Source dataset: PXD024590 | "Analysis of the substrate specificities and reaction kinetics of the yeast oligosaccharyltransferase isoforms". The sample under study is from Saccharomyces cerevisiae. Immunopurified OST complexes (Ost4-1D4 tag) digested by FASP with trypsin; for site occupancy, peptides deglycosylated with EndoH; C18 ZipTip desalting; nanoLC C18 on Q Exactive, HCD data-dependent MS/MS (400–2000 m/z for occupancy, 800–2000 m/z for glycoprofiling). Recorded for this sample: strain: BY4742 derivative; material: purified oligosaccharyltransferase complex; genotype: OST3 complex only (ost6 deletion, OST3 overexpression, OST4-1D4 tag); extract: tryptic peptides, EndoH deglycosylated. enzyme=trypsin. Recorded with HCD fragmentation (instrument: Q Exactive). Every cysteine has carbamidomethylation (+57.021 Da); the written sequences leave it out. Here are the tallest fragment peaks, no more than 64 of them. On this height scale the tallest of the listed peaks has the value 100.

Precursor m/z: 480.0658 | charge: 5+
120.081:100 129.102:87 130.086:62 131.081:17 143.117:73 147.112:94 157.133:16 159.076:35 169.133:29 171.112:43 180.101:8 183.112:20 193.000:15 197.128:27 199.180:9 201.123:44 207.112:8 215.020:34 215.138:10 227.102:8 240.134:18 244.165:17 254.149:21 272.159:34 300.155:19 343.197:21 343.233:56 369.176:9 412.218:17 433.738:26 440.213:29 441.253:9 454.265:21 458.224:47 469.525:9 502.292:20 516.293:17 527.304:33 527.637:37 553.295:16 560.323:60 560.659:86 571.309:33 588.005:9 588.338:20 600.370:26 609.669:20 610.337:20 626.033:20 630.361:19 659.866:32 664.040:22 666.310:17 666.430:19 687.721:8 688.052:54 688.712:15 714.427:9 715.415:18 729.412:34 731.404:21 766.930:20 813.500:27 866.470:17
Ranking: {"TGLADLM(ox)VLRPSIFHEKEPVK": 0.99}
Chemical formula: C108H178N28O31S; Monoisotopic mass: 2395.2934 Da; Explained intensity: 70%; Cleavages seen: 12 of 20; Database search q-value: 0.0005; Organism: Saccharomyces cerevisiae; Measured neutral mass: 2395.293 Da
Annotation:
| m/z | ion |
|---|---|
| 120.081 | imm(F) |
| 129.102 | y_1-H2O |
| 130.086 | y_1-NH3 |
| 131.081 | a_2 |
| 143.117 | internal GL-CO |
| 147.112 | y_1 |
| 159.076 | b_2 |
| 169.133 | internal PV-CO |
| 171.112 | internal GL |
| 183.112 | internal SI-H2O |
| 197.128 | internal PV |
| 201.123 | internal SI |
| 227.102 | internal EP |
| 244.165 | a_3 |
| 254.149 | b_3-H2O |
| 272.159 | b_3 |
| 300.155 | internal LAD |
| 343.197 | b_4 |
| 343.233 | y_3 |
| 433.738 | y_7++ |
| 440.213 | b_5-H2O |
| 454.265 | y_4-H2O |
| 458.224 | b_5 |
| 516.293 | internal M(ox)VLR |
| 527.304 | y_13+++ |
| 527.637 | y_13+++ iso1 |
| 553.295 | b_6-H2O |
| 560.323 | y_14+++ |
| 560.659 | y_14+++ iso1 |
| 571.309 | b_6 |
| 600.370 | y_5 |
| 729.412 | y_6 |
| 866.470 | y_7 |